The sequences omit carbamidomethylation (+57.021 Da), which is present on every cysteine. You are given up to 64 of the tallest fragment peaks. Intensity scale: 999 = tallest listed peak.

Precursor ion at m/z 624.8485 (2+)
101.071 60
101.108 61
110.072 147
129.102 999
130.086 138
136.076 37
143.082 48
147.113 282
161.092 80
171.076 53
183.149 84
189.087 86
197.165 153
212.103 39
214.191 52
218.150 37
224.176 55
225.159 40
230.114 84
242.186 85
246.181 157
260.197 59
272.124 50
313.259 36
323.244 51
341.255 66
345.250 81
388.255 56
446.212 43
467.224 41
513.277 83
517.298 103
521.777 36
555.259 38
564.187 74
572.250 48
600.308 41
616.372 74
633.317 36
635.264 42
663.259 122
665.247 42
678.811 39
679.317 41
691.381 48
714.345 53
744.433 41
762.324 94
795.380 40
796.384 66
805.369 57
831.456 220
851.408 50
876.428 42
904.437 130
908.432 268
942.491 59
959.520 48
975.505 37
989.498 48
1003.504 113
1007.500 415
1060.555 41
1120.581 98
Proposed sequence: KIVGCSCVVVK
Posterior probability: 0.90
Elemental formula: C53H97N15O15S2 | Calculated monoisotopic mass: 1247.6730 Da | Precursor mass error: +7.6 ppm | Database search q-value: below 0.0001 | Neutral mass: 1247.682 Da | Order not fixed by the main ion series: S6-C7
Identified fragments:
101.071 60 n/a
101.108 61 a1
110.072 147 n/a
129.102 999 y1-H2O
130.086 138 y1-NH3
136.076 37 n/a
143.082 48 n/a
147.113 282 y1
161.092 80 n/a
171.076 53 n/a
183.149 84 n/a
189.087 86 n/a
197.165 153 n/a
212.103 39 n/a
214.191 52 a2
218.150 37 n/a
224.176 55 b2-H2O
225.159 40 b2-NH3
230.114 84 n/a
242.186 85 b2
246.181 157 y2
260.197 59 n/a
272.124 50 n/a
313.259 36 a3
323.244 51 b3-H2O
341.255 66 b3
345.250 81 y3
388.255 56 n/a
446.212 43 n/a
467.224 41 n/a
513.277 83 n/a
517.298 103 n/a
521.777 36 n/a
555.259 38 n/a
564.187 74 n/a
572.250 48 n/a
600.308 41 n/a
616.372 74 n/a
633.317 36 n/a
635.264 42 n/a
663.259 122 n/a
665.247 42 n/a
678.811 39 n/a
679.317 41 n/a
691.381 48 y6
714.345 53 n/a
744.433 41 n/a
762.324 94 n/a
795.380 40 n/a
796.384 66 n/a
805.369 57 b7
831.456 220 n/a
851.408 50 y7
876.428 42 n/a
904.437 130 b8
908.432 268 y8
942.491 59 n/a
959.520 48 n/a
975.505 37 a9
989.498 48 y9-H2O
1003.504 113 b9
1007.500 415 y9
1060.555 41 n/a
1120.581 98 y10

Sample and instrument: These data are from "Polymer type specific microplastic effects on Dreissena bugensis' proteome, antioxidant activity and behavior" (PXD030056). In terms of species, the sample is from Dreissena rostriformis bugensis. The sample: material: digestive gland. Cleaved with trypsin. Measured on Q Exactive HF-X.